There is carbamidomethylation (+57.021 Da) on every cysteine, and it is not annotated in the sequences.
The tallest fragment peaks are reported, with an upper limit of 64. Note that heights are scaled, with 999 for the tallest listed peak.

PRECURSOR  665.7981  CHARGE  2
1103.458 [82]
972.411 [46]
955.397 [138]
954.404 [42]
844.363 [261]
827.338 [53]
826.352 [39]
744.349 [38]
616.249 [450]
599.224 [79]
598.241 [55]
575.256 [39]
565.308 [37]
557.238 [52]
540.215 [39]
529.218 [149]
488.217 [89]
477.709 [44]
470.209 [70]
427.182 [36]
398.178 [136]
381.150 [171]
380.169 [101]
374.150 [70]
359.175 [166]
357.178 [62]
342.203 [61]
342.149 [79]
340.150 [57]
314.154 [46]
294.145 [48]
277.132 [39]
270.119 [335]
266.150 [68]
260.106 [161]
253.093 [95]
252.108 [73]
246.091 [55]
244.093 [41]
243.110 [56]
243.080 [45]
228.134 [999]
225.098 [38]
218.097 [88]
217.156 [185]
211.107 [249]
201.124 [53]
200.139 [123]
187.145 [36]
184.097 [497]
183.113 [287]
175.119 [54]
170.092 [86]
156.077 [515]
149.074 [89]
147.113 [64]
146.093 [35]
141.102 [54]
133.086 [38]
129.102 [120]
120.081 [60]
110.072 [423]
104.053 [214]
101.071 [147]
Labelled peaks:
- y1 +H, 156.077
- y2 +N, 270.119
- y3 +Q, 398.178
- y4 +M, 529.218
- y5 +S, 616.249
- y6 +K(succ), 844.363
- y7 +Q, 972.411
- y8 +M, 1103.458
- b2 +LN, 228.134
- b3 +M, 359.175
- y2-H2O, 252.108
- y2-NH3, 253.093
- y3-H2O, 380.169
- y3-NH3, 381.150
- y5-H2O, 598.241
- y5-NH3, 599.224
- y6-H2O, 826.352
- y6-NH3, 827.338
- y7-H2O, 954.404
- y7-NH3, 955.397
- y7-H2O^2, 477.709
- b2-NH3, 211.107
- b3-NH3, 342.149
- b4-NH3, 470.209
- a2, 200.139
- int. NM-CO, 218.097
- int. QN, 243.110
- int. NM, 246.091
- int. MQ, 260.106
- int. QK(succ), 357.178
- int. NMQ, 374.150
- int. MQK(succ), 488.217
- imm. Q, 101.071
- imm. M, 104.053
- imm. H, 110.072
Call: LNMQK(succ)SMQNH (confidence 90%)
Modifications: succinylation on K5
Elemental formula: C53H87N17O19S2
Precursor mass error: +0.8 ppm
Matched intensity: 72%
Bond coverage: 8 of 9
Specificity: one end was not made by the enzyme

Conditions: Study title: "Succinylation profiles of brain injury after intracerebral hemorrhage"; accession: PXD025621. Source organism: Mus musculus. The study asks how lysine succinylation of brain proteins changes after intracerebral hemorrhage in mice. Hemorrhage was induced by collagenase injection into the left striatum, with saline-injected sham controls. Brain tissue was taken 3 days later for label-free quantitative succinylproteomics, with three biological replicates per group. Recorded for this sample: strain: C57BL/6; material: brain tissue; treatment: sham (saline injection); time: 3 days after surgery; extract: succinyllysine-enriched peptides. Peptides were generated by digestion with trypsin. Instrument: Q Exactive HF, HCD.